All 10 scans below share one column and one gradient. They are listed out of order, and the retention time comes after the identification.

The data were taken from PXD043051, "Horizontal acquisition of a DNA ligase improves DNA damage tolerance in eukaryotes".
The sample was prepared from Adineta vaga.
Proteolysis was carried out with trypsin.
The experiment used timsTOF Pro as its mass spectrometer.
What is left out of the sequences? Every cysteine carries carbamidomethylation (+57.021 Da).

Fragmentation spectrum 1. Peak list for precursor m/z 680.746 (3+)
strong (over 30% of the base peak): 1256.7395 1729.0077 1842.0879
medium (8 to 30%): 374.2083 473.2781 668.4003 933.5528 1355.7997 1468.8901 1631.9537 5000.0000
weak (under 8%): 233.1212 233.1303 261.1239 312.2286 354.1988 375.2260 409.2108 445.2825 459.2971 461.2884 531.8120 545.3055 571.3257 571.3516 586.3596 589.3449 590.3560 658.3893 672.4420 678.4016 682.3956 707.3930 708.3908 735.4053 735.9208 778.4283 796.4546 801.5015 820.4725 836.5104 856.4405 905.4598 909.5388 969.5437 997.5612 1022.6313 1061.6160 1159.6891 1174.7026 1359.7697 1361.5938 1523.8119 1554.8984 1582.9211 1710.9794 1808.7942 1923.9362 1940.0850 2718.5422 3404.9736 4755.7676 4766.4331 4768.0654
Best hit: VVLPYLVPHLIQPPVDIK
ID confidence: 0.99
Next best: none close
Marked peaks: [(233.1303, "PY-CO internal"), (261.1239, "PY internal"), (312.2286, "b3"), (374.2083, "LPY internal"), (375.2260, "y3"), (409.2108, "PPVD internal"), (461.2884, "PHLI internal"), (473.2781, "VLPY internal"), (571.3516, "y5"), (589.3449, "PHLIQ internal"), (668.4003, "y6"), (678.4016, "y12^2"), (707.3930, "PYLVPH internal"), (796.4546, "y7"), (909.5388, "y8"), (1022.6313, "y9"), (1159.6891, "y10"), (1256.7395, "y11"), (1355.7997, "y12"), (1468.8901, "y13"), (1631.9537, "y14"), (1710.9794, "y15-H2O"), (1729.0077, "y15"), (1842.0879, "y16")]
Elution time: 86.0 minutes

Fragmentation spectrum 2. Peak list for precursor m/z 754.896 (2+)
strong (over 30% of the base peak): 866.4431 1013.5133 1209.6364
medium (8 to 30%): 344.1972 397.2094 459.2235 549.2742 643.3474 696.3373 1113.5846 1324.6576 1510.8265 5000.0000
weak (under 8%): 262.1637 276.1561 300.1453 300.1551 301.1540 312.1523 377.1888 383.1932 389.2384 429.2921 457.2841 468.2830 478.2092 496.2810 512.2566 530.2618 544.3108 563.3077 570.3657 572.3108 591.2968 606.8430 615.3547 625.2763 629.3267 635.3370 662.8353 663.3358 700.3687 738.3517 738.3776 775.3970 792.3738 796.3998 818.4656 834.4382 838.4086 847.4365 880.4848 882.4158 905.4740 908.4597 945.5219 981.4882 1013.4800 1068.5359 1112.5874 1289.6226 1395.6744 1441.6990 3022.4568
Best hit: LADPVFIGFCLEK
ID confidence: 0.99
Next best: none close
Marked peaks: [(276.1561, "y2"), (300.1551, "b3"), (344.1972, "PVF internal"), (377.1888, "y6^2"), (383.1932, "ADPV internal"), (389.2384, "y3"), (397.2094, "b4"), (457.2841, "PVFI internal"), (459.2235, "DPVF internal"), (468.2830, "a5"), (478.2092, "IGFC internal"), (496.2810, "b5"), (549.2742, "y4"), (615.3547, "a6"), (643.3474, "b6"), (662.8353, "y11^2"), (663.3358, "y11^2 isotope"), (696.3373, "y5"), (866.4431, "y7"), (1013.5133, "y8"), (1112.5874, "y9"), (1209.6364, "y10"), (1324.6576, "y11"), (1395.6744, "y12")]
Elution time: 81.9 minutes

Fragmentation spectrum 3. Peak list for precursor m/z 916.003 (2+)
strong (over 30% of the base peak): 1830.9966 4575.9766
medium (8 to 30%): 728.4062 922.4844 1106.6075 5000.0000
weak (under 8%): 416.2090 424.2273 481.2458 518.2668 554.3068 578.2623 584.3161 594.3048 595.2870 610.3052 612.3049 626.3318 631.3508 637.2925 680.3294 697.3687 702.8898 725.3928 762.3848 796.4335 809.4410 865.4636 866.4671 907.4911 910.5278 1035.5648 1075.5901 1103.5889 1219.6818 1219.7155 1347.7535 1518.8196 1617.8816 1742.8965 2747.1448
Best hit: VNVNGGAIALGHPLGASGAR
ID confidence: 0.99
Next best: none close
Marked peaks: [(518.2668, "y6"), (584.3161, "a7"), (594.3048, "b7-H2O"), (595.2870, "b7-NH3"), (612.3049, "b7"), (631.3508, "y7"), (702.8898, "y16^2"), (725.3928, "b8"), (728.4062, "y8"), (796.4335, "b9"), (809.4410, "y18^2"), (865.4636, "y9"), (866.4671, "y19^2"), (907.4911, "precursor-NH3^2"), (922.4844, "y10"), (1035.5648, "y11"), (1103.5889, "b12"), (1106.6075, "y12"), (1219.6818, "y13"), (1347.7535, "y15"), (1518.8196, "y17"), (1617.8816, "y18"), (1830.9966, "precursor")]
Elution time: 42.2 minutes

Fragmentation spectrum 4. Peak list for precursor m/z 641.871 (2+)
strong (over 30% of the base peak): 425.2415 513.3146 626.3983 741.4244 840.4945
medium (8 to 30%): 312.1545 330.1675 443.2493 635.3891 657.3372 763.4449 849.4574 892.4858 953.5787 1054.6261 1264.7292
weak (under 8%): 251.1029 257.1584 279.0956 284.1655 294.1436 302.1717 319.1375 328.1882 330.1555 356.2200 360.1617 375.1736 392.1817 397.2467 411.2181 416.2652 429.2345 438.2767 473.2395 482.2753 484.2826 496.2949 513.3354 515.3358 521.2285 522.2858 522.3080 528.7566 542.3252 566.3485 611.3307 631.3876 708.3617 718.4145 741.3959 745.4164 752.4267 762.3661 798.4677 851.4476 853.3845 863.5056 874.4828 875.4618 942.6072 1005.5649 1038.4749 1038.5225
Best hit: DLTLVDLPGIAR
ID confidence: 0.99
Next best: none close
Marked peaks: [(302.1717, "a3"), (312.1545, "b3-H2O"), (328.1882, "LVD internal"), (330.1675, "b3"), (416.2652, "y4"), (425.2415, "b4-H2O"), (429.2345, "TLVD internal"), (443.2493, "b4"), (496.2949, "y5-NH3"), (513.3146, "y5"), (542.3252, "b5"), (626.3983, "y6"), (657.3372, "b6"), (741.4244, "y7"), (752.4267, "b7-H2O"), (840.4945, "y8"), (953.5787, "y9"), (1054.6261, "y10")]
Elution time: 80.9 minutes

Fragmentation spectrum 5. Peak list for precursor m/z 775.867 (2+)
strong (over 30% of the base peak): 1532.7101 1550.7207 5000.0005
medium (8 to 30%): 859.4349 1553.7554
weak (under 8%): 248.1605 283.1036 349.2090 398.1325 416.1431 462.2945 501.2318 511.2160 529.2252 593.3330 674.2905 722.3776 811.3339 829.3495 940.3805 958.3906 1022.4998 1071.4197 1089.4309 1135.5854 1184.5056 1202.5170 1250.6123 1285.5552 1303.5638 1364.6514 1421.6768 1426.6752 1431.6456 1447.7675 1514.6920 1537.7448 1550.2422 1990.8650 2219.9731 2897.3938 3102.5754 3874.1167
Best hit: EGNDLYHEMITTK
ID confidence: 0.99
Next best: none close
Marked peaks: [(248.1605, "y2"), (283.1036, "b3-H2O"), (349.2090, "y3"), (398.1325, "b4-H2O"), (416.1431, "b4"), (462.2945, "y4"), (501.2318, "a5"), (511.2160, "b5-H2O"), (529.2252, "b5"), (593.3330, "y5"), (722.3776, "y6"), (811.3339, "b7-H2O"), (829.3495, "b7"), (859.4349, "y7"), (940.3805, "b8-H2O"), (958.3906, "b8"), (1022.4998, "y8"), (1071.4197, "b9-H2O"), (1089.4309, "b9"), (1135.5854, "y9"), (1184.5056, "b10-H2O"), (1202.5170, "b10"), (1250.6123, "y10"), (1285.5552, "b11-H2O"), (1303.5638, "b11"), (1364.6514, "y11"), (1421.6768, "y12"), (1550.7207, "precursor")]
Elution time: 41.7 minutes

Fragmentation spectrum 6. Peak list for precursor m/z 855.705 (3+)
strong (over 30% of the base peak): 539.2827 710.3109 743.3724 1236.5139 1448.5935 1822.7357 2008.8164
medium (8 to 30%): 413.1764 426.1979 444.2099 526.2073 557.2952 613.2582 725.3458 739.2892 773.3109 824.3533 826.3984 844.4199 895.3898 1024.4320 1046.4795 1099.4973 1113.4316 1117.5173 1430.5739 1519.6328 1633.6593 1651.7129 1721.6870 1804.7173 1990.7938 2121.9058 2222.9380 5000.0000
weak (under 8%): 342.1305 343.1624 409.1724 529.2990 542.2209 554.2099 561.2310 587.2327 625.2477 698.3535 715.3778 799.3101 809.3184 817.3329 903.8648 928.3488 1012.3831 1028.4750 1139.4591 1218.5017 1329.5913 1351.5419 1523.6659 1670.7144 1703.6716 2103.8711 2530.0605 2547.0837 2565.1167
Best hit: DNLTLWTSDAPDADEANPPEEHQ
ID confidence: 0.99
Next best: none close
Marked peaks: [(343.1624, "b3"), (413.1764, "y3"), (426.1979, "b4-H2O"), (444.2099, "b4"), (529.2990, "a5"), (539.2827, "b5-H2O"), (542.2209, "y4"), (557.2952, "b5"), (715.3778, "a6"), (743.3724, "b6"), (809.3184, "y15-NH3^2"), (844.4199, "b7"), (1028.4750, "b9-H2O"), (1046.4795, "b9"), (1099.4973, "b10-H2O"), (1117.5173, "b10"), (1218.5017, "y11-H2O"), (1236.5139, "y11"), (1329.5913, "b12"), (1351.5419, "y12"), (1430.5739, "y13-H2O"), (1448.5935, "y13"), (1519.6328, "y14"), (1703.6716, "y16-H2O"), (1721.6870, "y16"), (1804.7173, "y17-H2O"), (1822.7357, "y17"), (1990.7938, "y18-H2O"), (2008.8164, "y18"), (2121.9058, "y19"), (2222.9380, "y20"), (2565.1167, "precursor")]
Elution time: 71.7 minutes

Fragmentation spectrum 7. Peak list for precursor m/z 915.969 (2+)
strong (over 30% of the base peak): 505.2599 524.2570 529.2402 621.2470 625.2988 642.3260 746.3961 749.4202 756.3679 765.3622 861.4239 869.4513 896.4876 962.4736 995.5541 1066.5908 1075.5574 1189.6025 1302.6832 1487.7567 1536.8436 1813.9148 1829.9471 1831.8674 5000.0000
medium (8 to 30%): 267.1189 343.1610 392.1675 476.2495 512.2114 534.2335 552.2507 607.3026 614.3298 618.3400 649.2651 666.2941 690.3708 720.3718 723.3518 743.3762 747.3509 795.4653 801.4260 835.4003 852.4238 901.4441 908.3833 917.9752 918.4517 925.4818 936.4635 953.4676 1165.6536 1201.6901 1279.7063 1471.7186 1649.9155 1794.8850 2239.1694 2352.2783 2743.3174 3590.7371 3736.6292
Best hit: DNLWLNLTDGAILCGR
ID confidence: 0.99
Next best: none close
Marked peaks: [(343.1610, "b3"), (392.1675, "y3"), (505.2599, "y4"), (512.2114, "b4-NH3"), (529.2402, "b4"), (614.3298, "a5"), (618.3400, "y5"), (625.2988, "b5-NH3"), (642.3260, "b5"), (746.3961, "y7"), (756.3679, "b6"), (801.4260, "y14^2"), (852.4238, "b7-NH3"), (861.4239, "y8"), (869.4513, "b7"), (953.4676, "b8-NH3"), (962.4736, "y9"), (1075.5574, "y10"), (1189.6025, "y11"), (1302.6832, "y12")]
Elution time: 93.4 minutes

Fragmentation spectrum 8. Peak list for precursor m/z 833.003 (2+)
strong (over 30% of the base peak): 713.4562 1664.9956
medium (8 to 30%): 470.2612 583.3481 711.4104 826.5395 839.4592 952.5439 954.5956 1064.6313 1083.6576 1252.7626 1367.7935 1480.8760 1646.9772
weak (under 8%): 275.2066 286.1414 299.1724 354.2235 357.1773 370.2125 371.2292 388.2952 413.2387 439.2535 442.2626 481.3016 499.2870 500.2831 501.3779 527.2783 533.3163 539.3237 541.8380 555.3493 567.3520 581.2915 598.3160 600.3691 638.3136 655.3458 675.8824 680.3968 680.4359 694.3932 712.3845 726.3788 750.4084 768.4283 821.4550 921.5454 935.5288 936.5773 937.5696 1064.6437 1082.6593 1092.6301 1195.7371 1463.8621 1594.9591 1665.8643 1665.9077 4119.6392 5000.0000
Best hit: AIIDGLQQLPDLIKK
ID confidence: 0.99
Next best: none close
Marked peaks: [(275.2066, "y2"), (286.1414, "IDG internal"), (299.1724, "GLQ internal"), (388.2952, "y3"), (413.2387, "b4"), (439.2535, "LPDL internal"), (470.2612, "b5"), (501.3779, "y4"), (533.3163, "y9-NH3^2"), (541.8380, "y9^2"), (555.3493, "a6"), (567.3520, "PDLIK internal"), (583.3481, "b6"), (675.8824, "y12-NH3^2"), (711.4104, "b7"), (713.4562, "y6"), (821.4550, "b8-H2O"), (826.5395, "y7"), (839.4592, "b8"), (935.5288, "b9-NH3"), (936.5773, "y8-H2O"), (937.5696, "y8-NH3"), (952.5439, "b9"), (954.5956, "y8"), (1064.6437, "y9-H2O"), (1082.6593, "y9"), (1195.7371, "y10"), (1252.7626, "y11"), (1367.7935, "y12"), (1463.8621, "y13-NH3"), (1480.8760, "y13"), (1664.9956, "precursor")]
Elution time: 76.5 minutes

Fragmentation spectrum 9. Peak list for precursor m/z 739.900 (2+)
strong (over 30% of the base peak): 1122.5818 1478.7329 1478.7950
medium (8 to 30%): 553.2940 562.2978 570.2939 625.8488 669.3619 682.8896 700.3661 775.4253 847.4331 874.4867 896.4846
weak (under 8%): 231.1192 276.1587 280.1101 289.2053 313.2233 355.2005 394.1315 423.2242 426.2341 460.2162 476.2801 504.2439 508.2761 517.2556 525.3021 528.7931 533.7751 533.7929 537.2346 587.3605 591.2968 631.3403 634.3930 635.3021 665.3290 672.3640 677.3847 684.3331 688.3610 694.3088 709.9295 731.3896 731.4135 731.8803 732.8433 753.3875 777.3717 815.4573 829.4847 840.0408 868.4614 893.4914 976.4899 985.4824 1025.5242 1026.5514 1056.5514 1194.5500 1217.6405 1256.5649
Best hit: DLKPENLVFFEK
ID confidence: 0.99
Next best: none close
Marked peaks: [(276.1587, "y2"), (355.2005, "KPE internal"), (423.2242, "y3"), (528.7931, "b9^2"), (570.2939, "y4"), (625.8488, "y10^2"), (669.3619, "y5"), (700.3661, "PENLVF internal"), (731.3896, "precursor-NH3^2"), (896.4846, "y7"), (1025.5242, "y8"), (1056.5514, "b9"), (1122.5818, "y9"), (1478.7950, "precursor")]
Elution time: 67.8 minutes

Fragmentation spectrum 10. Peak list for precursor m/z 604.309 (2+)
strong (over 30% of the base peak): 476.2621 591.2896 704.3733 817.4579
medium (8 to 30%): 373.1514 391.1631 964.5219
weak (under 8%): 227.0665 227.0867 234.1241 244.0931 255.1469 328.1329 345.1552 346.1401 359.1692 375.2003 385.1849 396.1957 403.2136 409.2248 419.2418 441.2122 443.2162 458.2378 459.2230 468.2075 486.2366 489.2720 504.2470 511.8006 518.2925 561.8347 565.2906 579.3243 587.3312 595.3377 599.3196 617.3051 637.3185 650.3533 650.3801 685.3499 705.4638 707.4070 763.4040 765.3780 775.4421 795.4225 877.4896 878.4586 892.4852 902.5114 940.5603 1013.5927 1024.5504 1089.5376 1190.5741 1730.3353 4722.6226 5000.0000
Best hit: ENFLIDGFPR
ID confidence: 0.99
Next best: none close
Marked peaks: [(227.0665, "b2-NH3"), (244.0931, "b2"), (255.1469, "y2-NH3"), (373.1514, "b3-H2O"), (375.2003, "NFL internal"), (391.1631, "b3"), (419.2418, "y3"), (476.2621, "y4"), (486.2366, "b4-H2O"), (489.2720, "FLID internal"), (504.2470, "b4"), (591.2896, "y5"), (599.3196, "b5-H2O"), (704.3733, "y6"), (817.4579, "y7"), (964.5219, "y8")]
Elution time: 69.4 minutes